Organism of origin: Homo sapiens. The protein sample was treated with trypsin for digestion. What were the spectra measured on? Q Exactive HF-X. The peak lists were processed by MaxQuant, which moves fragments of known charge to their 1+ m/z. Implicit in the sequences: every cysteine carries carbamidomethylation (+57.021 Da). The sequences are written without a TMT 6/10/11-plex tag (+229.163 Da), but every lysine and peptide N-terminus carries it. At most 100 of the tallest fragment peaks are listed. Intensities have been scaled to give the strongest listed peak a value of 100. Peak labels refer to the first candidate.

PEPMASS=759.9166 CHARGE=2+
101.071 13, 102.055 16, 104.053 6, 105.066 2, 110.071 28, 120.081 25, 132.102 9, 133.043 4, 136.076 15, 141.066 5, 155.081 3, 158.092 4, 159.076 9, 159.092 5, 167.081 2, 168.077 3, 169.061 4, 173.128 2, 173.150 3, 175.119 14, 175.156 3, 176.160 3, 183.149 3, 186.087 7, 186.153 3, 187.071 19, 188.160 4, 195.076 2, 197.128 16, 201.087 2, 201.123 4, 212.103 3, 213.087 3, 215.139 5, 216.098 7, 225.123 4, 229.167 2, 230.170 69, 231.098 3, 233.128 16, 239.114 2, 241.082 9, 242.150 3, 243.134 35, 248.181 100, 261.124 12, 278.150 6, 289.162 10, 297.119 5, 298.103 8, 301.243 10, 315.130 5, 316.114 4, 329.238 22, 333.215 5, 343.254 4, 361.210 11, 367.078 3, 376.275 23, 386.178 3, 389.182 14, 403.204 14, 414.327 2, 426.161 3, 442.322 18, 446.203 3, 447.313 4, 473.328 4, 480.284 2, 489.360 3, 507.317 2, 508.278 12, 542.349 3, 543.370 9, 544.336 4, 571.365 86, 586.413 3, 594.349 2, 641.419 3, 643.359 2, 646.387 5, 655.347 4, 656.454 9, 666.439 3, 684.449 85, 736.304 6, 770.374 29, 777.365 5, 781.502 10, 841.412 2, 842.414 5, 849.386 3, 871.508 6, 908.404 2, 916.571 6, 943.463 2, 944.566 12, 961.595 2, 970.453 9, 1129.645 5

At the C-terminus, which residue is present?
L/I (leucine or isoleucine).

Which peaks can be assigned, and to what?
101.071 immonium Q
102.055 immonium E
132.102 y_1
136.076 immonium Y
230.170 intact tag
243.134 y_2-H2O
297.119 int(QGE-H2O)
298.103 int(GEE-H2O)
301.243 a_1
315.130 int(QGE)
316.114 int(GEE)
329.238 b_1
389.182 int(PYQ)
414.327 a_2
442.322 b_2
446.203 int(PYQG)
543.370 a_3
571.365 b_3
656.454 a_4
666.439 b_4-H2O
684.449 b_4
781.502 b_5
916.571 a_6
944.566 b_6
1129.645 b_8

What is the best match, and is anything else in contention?
VLELPYQGEEL
Conf.: confident
Alternative assignments: -